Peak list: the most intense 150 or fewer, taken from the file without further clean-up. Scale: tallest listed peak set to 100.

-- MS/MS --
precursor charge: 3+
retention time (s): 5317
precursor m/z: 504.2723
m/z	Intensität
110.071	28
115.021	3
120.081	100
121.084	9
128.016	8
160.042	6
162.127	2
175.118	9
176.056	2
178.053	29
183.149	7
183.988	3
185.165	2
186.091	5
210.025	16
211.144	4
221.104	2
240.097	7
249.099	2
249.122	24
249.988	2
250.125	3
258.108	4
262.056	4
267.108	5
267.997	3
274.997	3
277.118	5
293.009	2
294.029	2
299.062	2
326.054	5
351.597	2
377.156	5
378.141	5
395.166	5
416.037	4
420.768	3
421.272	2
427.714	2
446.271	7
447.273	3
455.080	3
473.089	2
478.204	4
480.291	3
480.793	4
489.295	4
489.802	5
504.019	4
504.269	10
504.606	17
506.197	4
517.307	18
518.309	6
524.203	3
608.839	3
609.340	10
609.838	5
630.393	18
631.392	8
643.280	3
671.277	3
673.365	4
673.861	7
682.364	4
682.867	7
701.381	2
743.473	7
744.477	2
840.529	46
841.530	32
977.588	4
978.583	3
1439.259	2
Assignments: [(120.081, "F immonium"), (840.529, "y8"), (841.530, "y8 M+1"), (110.071, "H immonium"), (249.122, "a2"), (517.307, "y5"), (630.393, "y6"), (504.606, "prec+++ M+1"), (609.340, "y11-NH3++"), (504.269, "prec+++"), (175.118, "y1"), (121.084, "F immonium M+1"), (631.392, "y6 M+1"), (183.149, "int PL-CO"), (446.271, "y4"), (673.861, "y12-NH3++"), (240.097, "int EQ-H2O"), (743.473, "y7"), (518.309, "y5 M+1"), (395.166, "int QEH"), (609.838, "y11-NH3++ M+1"), (267.108, "int EH"), (377.156, "int QEH-H2O"), (277.118, "b2"), (977.588, "y9"), (211.144, "int PL"), (489.295, "y9++"), (673.365, "y12-H2O++"), (258.108, "int EQ"), (682.364, "y12++"), (608.839, "y11-H2O++"), (480.291, "y9-H2O++"), (250.125, "a2 M+1"), (420.768, "y8++"), (671.277, "b5"), (447.273, "y4 M+1"), (643.280, "a5"), (744.477, "y7 M+1"), (249.099, "int EH-H2O"), (421.272, "y8++ M+1")]
Ranked matches:
- FEQEHPLLASALR (0.99)
Formula: C68H107N19O20 | Calculated monoisotopic mass: 1509.7940 Da | Error: +0.7 ppm | Bonds covered: 9 of 12 | Observed mass: 1509.795 Da | Order not shown by the fragments: Q3-E4, S10-L12

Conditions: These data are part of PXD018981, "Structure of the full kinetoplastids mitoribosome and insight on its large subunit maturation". Species listed for the study: Leishmania tarentolae and Trypanosoma cruzi cruzi. Digestion: trypsin. Instrument | Q Exactive.